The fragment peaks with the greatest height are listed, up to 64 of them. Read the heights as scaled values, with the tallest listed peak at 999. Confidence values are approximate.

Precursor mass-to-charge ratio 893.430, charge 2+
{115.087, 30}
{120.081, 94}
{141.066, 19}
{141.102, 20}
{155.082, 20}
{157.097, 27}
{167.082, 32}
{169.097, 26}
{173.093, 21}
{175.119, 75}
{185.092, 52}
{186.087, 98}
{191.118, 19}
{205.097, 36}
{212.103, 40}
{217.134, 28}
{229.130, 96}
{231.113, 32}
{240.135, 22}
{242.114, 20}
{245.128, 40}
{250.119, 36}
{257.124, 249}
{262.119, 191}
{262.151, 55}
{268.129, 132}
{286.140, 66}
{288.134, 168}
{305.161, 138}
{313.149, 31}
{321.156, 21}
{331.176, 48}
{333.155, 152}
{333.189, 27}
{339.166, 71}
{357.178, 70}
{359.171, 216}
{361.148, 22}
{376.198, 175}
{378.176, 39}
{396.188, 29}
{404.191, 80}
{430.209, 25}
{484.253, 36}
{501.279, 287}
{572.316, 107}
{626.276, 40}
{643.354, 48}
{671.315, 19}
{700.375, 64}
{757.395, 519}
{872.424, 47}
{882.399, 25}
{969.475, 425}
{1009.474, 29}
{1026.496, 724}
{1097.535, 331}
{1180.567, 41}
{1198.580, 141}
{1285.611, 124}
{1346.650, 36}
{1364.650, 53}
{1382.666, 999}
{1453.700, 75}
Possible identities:
* FGGAAPSTAGPDGGAAPAASR (99%)
PTMs: none
Chemical formula: C75H116N24O27
Calculated mass: 1784.8442 Da
Matched intensity: 83%
Cleavages seen: 18 of 20
Neutral mass: 1784.845 Da
Peptide ends: one end was not made by the enzyme
Order taken from the database: F1-G2, P17-A18
Labelled peaks: 120.081 -> immonium F, 141.102 -> internal-AP-CO, 155.082 -> internal-GP, 157.097 -> internal-PS-CO, 167.082 -> internal-PS-H2O, 169.097 -> internal-AP, 173.093 -> internal-TA, 175.119 -> y1, 185.092 -> internal-PS, 186.087 -> internal-GGA, 205.097 -> b2, 240.135 -> internal-AAP, 257.124 -> internal-GGAA, 262.119 -> b3, 262.151 -> y2, 268.129 -> internal-PST-H2O, 286.140 -> internal-PST, 305.161 -> a4, 333.155 -> b4, 333.189 -> y3, 357.178 -> internal-APST, 376.198 -> a5, 404.191 -> b5, 484.253 -> y5-NH3, 501.279 -> y5, 572.316 -> y6, 643.354 -> y7, 671.315 -> b8-H2O, 700.375 -> y8, 757.395 -> y9, 872.424 -> y10, 969.475 -> y11, 1009.474 -> y12-NH3, 1026.496 -> y12, 1097.535 -> y13, 1180.567 -> y14-H2O, 1198.580 -> y14, 1285.611 -> y15, 1382.666 -> y16, 1453.700 -> y17

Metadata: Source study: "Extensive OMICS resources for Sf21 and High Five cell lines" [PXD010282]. The study covers Spodoptera frugiperda and Trichoplusia ni. Recorded for this sample: strain: Sf21; material: cells; extract: tryptic peptides, high pH reversed-phase prefractionated; method: MaxQuant Andromeda peak list, HCD FTMS. Digested with trypsin. Fragment peaks have been charge-reduced to 1+ wherever their charge could be determined.